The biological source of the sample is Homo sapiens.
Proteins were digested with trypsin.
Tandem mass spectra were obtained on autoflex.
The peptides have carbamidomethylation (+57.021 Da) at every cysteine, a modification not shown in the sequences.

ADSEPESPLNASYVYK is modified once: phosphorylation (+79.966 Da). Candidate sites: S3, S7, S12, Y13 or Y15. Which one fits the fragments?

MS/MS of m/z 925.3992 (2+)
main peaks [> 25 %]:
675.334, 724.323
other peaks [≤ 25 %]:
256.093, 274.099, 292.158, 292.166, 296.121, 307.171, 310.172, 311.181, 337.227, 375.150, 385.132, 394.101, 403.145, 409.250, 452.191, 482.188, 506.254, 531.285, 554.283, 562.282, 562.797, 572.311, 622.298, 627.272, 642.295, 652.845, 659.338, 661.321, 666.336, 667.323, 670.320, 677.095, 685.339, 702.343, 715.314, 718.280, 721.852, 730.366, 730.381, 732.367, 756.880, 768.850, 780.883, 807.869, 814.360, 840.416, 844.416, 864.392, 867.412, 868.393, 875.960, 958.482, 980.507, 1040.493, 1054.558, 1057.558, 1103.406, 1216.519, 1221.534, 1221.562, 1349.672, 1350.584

There is a fit between b3 at 274.099, b4 at 403.145 and y12^2+ at 724.323 and S7, and none between b3 at 274.099, b4 at 403.145 and y12^2+ at 724.323 and S3. S7, not S12, is consistent with y5 at 659.338, y7 at 844.416 and y9 at 1054.558. Ion evidence (y5 at 659.338, y7 at 844.416 and y9 at 1054.558) fits S7, not Y13. S7 bears the modification, and the peptide is ADSEPES[+79.9663]PLNASYVYK.

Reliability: 99%
Ions assigned:
* 256.09 = b3-H2O
* 274.10 = b3
* 292.17 = y2-H2O
* 310.17 = y2
* 375.15 = a4
* 385.13 = b4-H2O
* 394.10 = int(PES[+79.9663])
* 403.15 = b4
* 409.25 = y3
* 482.19 = b5-H2O
* 562.28 = y10-H3PO4^2+
* 572.31 = y4
* 659.34 = y5
* 675.33 = y12-H3PO4^2+
* 715.31 = y12-H2O^2+
* 718.28 = int(PES[+79.9663]PLN)
* 724.32 = y12^2+
* 730.38 = y6
* 844.42 = y7
* 1054.56 = y9
* 1103.41 = b10-NH3
* 1221.56 = y10
* 1349.67 = y12-H3PO4
* 1350.58 = y11